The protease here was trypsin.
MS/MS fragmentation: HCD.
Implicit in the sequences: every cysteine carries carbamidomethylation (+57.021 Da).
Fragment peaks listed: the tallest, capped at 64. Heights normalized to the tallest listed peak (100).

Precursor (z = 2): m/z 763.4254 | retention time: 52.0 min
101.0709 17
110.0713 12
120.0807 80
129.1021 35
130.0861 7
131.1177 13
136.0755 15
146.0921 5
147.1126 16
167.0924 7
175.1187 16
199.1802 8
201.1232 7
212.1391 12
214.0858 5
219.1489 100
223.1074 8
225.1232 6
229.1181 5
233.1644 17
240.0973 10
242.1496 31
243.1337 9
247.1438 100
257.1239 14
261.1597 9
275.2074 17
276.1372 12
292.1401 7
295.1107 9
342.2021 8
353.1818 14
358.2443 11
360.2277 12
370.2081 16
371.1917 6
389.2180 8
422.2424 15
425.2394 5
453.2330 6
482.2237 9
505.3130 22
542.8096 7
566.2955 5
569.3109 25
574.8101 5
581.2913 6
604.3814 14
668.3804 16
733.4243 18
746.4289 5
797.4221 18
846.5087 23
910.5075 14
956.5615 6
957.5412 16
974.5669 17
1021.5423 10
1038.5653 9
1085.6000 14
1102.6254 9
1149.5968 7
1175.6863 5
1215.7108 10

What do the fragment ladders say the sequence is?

A precursor at m/z 763.4254 with charge 2+ means a neutral mass of 1524.836 Da.

y-ion series, C-terminus onward, starting at 19.018 (water plus a proton):
y1 147.1126: +128.0948 = K
y2 275.2074: +128.0948 = K
y3 422.2424: +147.0350 = M(+15.99)
y4 569.3109: +147.0685 = F
y5 668.3804: +99.0695 = V
y6 797.4221: +129.0417 = E
y7 910.5075: +113.0854 = L/I
y8 1038.5653: +128.0578 = Q
End of the y ladder to MH+: 487.28 = a stretch of undetermined residues

b series | from N-terminus | start H+ (1.007):
b2 247.1438: +246.1365 = a gap that may be F + V (this step gives no order)
b3 360.2277: +113.0839 = L/I
b(n) 957.5412: +597.3135 = a stretch of undetermined residues

The complement of y 1038.5653 lies 128.06 from b 360.2277: Q

These steps get as far as [246.1365 Da]LQQLEVFM[Oxidation]KK, leaving the gaps open. L stands for leucine or isoleucine, which have the same mass.

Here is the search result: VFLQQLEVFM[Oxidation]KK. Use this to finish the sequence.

246.1365 = VF (calculated 246.137)
Peptide mass: 1524.837 Da (calculated).

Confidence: 0.99
Interpreted peaks:
b2: 247.1438
a2: 219.1489
F immonium: 120.0807
y1-H2O: 129.1021
internal-LQ: 242.1496
y4: 569.3109
y7-CH4SO: 846.5087
y4-CH4SO: 505.3130
y6-CH4SO: 733.4243
y6: 797.4221
y8-CH4SO: 974.5669
y2: 275.2074
internal-FL-CO: 233.1644
Q immonium: 101.0709
internal-LQQ: 370.2081
b8: 957.5412
y5: 668.3804
y1: 147.1126
y3: 422.2424
y5-CH4SO: 604.3814
y7: 910.5075
internal-QQ: 257.1239
internal-QLE-H2O: 353.1818
b3: 360.2277
internal-M[Oxidation]K: 276.1372
y3-CH4SO: 358.2443
y8-NH3: 1021.5423
y10-CH4SO: 1215.7108
y9-CH4SO: 1102.6254
internal-FM[Oxidation]: 295.1107
internal-LE: 243.1337
internal-FL: 261.1597
y8: 1038.5653
internal-FLQ: 389.2180
internal-LEV: 342.2021
internal-EV-CO: 201.1232
y1-NH3: 130.0861
y9-NH3: 1149.5968
internal-QLE: 371.1917
internal-LE-H2O: 225.1232
internal-EV: 229.1181
y9-H2O++: 574.8101